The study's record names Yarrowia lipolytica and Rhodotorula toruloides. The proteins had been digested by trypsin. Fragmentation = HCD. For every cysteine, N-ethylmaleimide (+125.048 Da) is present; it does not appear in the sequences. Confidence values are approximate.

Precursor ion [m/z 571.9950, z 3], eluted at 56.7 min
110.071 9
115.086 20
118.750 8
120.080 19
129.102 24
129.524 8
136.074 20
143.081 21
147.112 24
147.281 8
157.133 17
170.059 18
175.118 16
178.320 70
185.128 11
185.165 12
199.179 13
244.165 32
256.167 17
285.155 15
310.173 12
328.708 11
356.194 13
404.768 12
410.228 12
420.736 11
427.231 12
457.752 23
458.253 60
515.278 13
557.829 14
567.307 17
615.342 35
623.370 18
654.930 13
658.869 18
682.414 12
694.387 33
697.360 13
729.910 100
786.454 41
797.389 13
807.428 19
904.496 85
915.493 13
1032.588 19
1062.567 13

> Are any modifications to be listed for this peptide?
Nope.

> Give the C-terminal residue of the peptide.
K, that is, lysine.

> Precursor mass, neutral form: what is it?
1712.963 Da, i.e. (m/z − 1.00728) × 3.

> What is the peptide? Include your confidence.
1. AAIAAANVKPPAVVMYK (0.99)

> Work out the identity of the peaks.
{"y1": 147.112, "y2": 310.173, "y7": 807.428, "y8": 904.496, "y9": 1032.588, "y12^2": 658.869, "y13^2": 694.387, "y14^2": 729.910, "y15^2": 786.454, "b2": 143.081, "b3": 256.167, "y1-18": 129.102, "y10-17^2": 557.829, "a2": 115.086, "internal AI-28": 157.133, "internal AI": 185.128, "internal ANV": 285.155, "internal AANV": 356.194, "imm Y": 136.074}

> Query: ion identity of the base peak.
The annotation at m/z 729.910 is y14^2, which stands for the last 14 residues (AAANVKPPAVVMYK), charge 2+.

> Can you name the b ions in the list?
b2 and b3.

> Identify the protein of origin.
Protein disulfide-isomerase (FGENESH: predicted gene_13.52, A0A0K3CT26, Rhodotorula toruloides), residues 234 to 250; the same sequence is also encoded elsewhere (other genes: 3).